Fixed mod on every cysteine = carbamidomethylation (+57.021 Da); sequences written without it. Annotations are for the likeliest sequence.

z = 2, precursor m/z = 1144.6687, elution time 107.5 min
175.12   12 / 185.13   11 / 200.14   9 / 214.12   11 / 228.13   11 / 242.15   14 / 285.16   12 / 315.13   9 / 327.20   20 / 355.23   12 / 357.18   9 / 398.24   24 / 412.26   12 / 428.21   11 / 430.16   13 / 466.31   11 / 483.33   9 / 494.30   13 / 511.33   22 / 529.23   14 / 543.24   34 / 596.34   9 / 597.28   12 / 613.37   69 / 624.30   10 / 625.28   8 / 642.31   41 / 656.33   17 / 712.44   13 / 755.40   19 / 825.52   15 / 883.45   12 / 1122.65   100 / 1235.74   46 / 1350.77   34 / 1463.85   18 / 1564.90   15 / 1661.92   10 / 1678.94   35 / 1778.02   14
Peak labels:
175.12  y1
185.13  b2
200.14  NL-CO internal
214.12  VN internal
228.13  NL internal
285.16  AVN internal
327.20  VNL internal
398.24  b4
494.30  b5-NH3
511.33  b5
596.34  y5-NH3
613.37  y5
712.44  y6
825.52  y7
1122.65  y10
1235.74  y11
1350.77  y12
1463.85  y13
1564.90  y14
1661.92  y15-NH3
1678.94  y15
1778.02  y16
What it could be:
1. LAVNLVNTLDLPAELVPLVER (99%)
Modifications: none; Chemical formula: C104H178N26O31; Calculated monoisotopic mass: 2287.3151 Da; Error: +3.4 ppm; Intensity explained: 66%; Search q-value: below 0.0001; Precursor neutral mass: 2287.323 Da; Residues the ladder does not order: L1-A2, V3-N4, P12-E14, P17-E20

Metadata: Sample origin: Moorella thermoacetica ATCC 39073. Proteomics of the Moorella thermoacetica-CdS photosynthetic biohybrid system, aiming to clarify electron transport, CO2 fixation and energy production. Sample details: strain: ATCC 39073. The enzyme used for digestion was trypsin. MS/MS on Orbitrap Fusion Lumos, fragmentation by HCD.